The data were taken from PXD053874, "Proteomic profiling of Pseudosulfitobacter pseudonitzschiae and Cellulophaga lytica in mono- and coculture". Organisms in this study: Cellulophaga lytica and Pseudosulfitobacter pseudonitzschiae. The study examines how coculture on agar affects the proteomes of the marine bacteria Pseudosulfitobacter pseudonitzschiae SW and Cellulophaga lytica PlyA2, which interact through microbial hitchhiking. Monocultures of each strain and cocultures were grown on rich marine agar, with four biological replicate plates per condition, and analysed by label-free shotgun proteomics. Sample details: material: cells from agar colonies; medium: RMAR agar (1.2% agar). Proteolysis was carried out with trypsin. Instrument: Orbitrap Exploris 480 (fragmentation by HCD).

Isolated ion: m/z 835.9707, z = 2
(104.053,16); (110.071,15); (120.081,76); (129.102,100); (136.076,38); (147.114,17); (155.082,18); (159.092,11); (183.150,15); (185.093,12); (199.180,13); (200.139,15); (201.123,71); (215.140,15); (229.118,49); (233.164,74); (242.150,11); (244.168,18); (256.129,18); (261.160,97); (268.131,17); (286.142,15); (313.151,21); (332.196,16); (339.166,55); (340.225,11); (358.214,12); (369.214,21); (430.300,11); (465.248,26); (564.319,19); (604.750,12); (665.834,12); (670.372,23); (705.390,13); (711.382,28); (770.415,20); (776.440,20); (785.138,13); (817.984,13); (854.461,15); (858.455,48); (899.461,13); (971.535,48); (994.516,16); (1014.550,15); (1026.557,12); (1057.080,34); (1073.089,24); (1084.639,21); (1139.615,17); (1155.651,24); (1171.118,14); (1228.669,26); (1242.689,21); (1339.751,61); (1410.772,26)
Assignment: IFAPSALLFFVGFNK (almost certain, 99%)
Mods: none
Precursor mass error: +2.2 ppm
Bond coverage: 12 of 14
From protein: Phytoene desaturase (Celly_0458, F0R9H1)
Species: Cellulophaga lytica
Measured neutral mass: 1669.927 Da
Residues the ladder does not order: I1-F2, G12-F13
Interpreted peaks:
- y1+, 147.114
- y4+, 465.248
- y5+, 564.319
- y6+, 711.382
- y7+, 858.455
- y8+, 971.535
- y9+, 1084.639
- y10+, 1155.651
- y11+, 1242.689
- y12+, 1339.751
- y12++, 670.372
- b2+, 261.160
- b3+, 332.196
- b13+, 1410.772
- y1-H2O+, 129.102
- y14-H2O++, 770.415
- a2+, 233.164
- PS internal, 185.093
- APS internal, 256.129
- PSAL internal, 369.214
- imm(F), 120.081